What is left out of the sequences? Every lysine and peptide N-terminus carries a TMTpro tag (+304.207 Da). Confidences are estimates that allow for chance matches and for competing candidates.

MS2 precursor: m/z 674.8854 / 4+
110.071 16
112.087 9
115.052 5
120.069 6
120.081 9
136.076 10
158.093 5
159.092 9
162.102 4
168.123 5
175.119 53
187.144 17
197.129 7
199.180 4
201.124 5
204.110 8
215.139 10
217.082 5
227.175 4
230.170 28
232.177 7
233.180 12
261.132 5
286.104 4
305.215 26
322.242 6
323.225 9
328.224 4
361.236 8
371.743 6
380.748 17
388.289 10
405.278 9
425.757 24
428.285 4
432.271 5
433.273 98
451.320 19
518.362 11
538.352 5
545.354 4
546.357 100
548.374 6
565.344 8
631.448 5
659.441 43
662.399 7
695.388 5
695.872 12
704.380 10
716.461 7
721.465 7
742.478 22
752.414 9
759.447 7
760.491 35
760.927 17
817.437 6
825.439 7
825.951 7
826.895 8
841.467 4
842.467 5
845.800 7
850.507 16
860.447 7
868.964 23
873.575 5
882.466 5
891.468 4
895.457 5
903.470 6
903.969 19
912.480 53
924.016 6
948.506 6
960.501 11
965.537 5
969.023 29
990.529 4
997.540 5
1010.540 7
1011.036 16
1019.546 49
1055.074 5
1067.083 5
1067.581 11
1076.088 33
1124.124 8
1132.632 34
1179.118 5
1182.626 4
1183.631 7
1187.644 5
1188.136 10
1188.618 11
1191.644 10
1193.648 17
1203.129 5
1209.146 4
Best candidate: QLLTLSSELSQARDENKR
Conf.: near certain
Chemical formula: C102[13C]14H200N30[15N]4O38
Mass error: +0.4 ppm
Measured neutral mass: 2695.512 Da
Residues the ladder does not order: S7-E8, S10-R13, N16-K17
Matched peaks:
- 175.119: y1+
- 721.465: y3+
- 361.236: y3++
- 850.507: y4+
- 425.757: y4++
- 965.537: y5+
- 704.380: y9++
- 760.927: y10++
- 868.964: y12++
- 912.480: y13++
- 969.023: y14++
- 1019.546: y15++
- 1076.088: y16++
- 1132.632: y17++
- 433.273: b1+
- 546.357: b2+
- 659.441: b3+
- 760.491: b4+
- 873.575: b5+
- 924.016: b14++
- 841.467: b17+++
- 158.093: y1-NH3+
- 948.506: y5-NH3+
- 695.872: y9-NH3++
- 752.414: y10-NH3++
- 860.447: y12-NH3++
- 903.470: y13-H2O++
- 903.969: y13-NH3++
- 960.501: y14-NH3++
- 1010.540: y15-H2O++
- 1011.036: y15-NH3++
- 1067.083: y16-H2O++
- 1067.581: y16-NH3++
- 1124.124: y17-NH3++
- 742.478: b4-H2O+
- 405.278: a1+
- 518.362: a2+
- 631.448: a3+
- 187.144: internal LT-CO
- 197.129: internal LT-H2O
- 199.180: internal LL-CO
- 201.124: internal LS
- 215.139: internal LT
- 217.082: internal SE
- 227.175: internal LL
- 328.224: internal LLT
- 112.087: imm(R-NH3)
- 305.215: intact tag

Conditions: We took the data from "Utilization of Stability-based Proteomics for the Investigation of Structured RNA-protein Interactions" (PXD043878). The sample analysed here came from Homo sapiens. For digestion, trypsin was used. Mass spectrometer Orbitrap Exploris 480, fragmentation HCD.